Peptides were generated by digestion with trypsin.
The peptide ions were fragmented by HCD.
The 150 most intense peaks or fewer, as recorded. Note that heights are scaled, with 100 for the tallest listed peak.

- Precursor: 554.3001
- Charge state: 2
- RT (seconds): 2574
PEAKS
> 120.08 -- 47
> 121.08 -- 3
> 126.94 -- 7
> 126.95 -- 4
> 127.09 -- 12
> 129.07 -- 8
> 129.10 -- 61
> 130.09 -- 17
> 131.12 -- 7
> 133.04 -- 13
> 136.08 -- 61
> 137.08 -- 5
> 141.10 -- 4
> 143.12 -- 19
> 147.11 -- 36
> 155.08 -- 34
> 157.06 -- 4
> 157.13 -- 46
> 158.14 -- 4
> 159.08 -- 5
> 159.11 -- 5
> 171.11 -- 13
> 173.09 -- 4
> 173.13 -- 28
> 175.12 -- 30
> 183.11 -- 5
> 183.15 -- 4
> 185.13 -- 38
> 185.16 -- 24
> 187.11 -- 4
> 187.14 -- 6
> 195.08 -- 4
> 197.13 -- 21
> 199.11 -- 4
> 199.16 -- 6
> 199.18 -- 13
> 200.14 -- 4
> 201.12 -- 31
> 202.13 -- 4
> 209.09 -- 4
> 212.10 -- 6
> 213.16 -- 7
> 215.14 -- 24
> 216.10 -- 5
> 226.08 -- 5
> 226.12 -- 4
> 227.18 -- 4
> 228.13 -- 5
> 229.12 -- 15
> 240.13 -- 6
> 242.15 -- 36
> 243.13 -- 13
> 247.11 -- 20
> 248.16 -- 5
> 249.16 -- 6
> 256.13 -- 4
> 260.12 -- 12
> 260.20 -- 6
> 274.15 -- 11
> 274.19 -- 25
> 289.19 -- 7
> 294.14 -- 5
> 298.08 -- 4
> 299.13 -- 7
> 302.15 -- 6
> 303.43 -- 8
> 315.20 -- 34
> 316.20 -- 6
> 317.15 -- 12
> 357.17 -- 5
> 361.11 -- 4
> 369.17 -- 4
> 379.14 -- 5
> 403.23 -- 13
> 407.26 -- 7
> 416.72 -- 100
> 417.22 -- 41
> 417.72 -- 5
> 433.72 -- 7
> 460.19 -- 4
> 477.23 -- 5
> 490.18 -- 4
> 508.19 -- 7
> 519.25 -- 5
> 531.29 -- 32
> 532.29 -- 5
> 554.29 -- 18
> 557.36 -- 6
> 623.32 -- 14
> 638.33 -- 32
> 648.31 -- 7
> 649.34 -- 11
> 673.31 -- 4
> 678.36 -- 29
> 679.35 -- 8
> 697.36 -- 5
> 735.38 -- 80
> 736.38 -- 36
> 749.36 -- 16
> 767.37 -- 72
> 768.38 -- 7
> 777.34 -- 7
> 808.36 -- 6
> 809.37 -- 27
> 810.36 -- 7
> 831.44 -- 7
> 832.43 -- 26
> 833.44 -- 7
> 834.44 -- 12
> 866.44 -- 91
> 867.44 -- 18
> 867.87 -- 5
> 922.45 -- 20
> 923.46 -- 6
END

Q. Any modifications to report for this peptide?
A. Yes - carbamidomethylation on C6.

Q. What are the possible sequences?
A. AGIVEC(cam)AFIK (high, 90%)

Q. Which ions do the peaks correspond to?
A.
120.08 → F immonium
121.08 → F immonium 13C
129.07 → b2
129.10 → y1-H2O
130.09 → y1-NH3
133.04 → C(cam) immonium
147.11 → y1
242.15 → b3
260.20 → y2
379.14 → int. C(cam)AF
407.26 → y3
433.72 → y7++
460.19 → int. VEC(cam)A
508.19 → int. EC(cam)AF
554.29 → precursor++
638.33 → y5
749.36 → y6-H2O
767.37 → y6
768.38 → y6 13C
866.44 → y7
867.44 → y7 13C

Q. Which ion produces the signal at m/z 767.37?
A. The peak at m/z 767.37 belongs to y6, i.e. the last 6 residues (ECAFIK), charge 1+.